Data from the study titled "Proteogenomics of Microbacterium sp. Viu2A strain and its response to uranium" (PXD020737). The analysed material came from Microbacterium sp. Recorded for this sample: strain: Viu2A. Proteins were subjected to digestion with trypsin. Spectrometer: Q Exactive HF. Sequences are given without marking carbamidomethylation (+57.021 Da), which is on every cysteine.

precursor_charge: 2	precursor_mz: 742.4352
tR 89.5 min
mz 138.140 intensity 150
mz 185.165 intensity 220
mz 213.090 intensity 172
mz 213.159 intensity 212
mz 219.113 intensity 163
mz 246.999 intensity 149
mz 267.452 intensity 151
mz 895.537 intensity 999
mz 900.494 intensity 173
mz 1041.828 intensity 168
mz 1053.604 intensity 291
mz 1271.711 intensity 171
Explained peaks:
* 895.537 = y9
* 1053.604 = y11 +GT
* 1271.711 = y13 +FA
* 213.159 = b2 +LV
* 185.165 = a2
* 219.113 = int(FA)
Peptide candidates:
  LVFAGTPAAAVPTLR, toss-up, 60%